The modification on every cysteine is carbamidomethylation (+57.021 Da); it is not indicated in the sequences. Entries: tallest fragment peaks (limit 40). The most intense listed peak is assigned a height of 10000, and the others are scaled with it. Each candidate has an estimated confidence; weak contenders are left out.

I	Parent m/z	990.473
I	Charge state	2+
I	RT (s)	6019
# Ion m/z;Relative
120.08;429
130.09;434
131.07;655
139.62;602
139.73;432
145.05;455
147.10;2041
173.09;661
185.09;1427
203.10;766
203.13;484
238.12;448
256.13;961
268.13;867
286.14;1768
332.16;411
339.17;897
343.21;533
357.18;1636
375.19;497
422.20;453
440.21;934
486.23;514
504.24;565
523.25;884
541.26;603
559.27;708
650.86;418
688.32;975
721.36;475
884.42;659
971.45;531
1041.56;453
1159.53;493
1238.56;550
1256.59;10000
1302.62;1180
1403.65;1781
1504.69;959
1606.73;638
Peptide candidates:
1. TTTATTFPSTSYGFSSPAR (confidence 99%)
Explained intensity: 65%
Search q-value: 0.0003
Protein: Uncharacterized protein (CHLRE_17g712900v5, A8JDF0)
Measured neutral mass: 1978.931 Da
Peak assignments: y3 343.21, y7 721.36, y8 884.42, y9 971.45, y9^2+ 486.23, y11 1159.53, y12 1256.59, y13 1403.65, y14 1504.69, b2 203.10, b4 375.19, y12-H2O 1238.56, b2-H2O 185.09, b3-H2O 286.14, b4-H2O 357.18, b6-H2O 559.27, int TA 173.09, int SPA-H2O 238.12, int SPA 256.13, int FPS 332.16, imm(F) 120.08

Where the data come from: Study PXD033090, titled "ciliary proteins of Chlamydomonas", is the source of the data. The sample derives from Chlamydomonas reinhardtii. Sample details: strain: 21gr (CC-1690, mt+); genotype: wild type; material: cilia. Digestion of the proteins employed trypsin. Data were collected with HCD fragmentation on Q Exactive HF.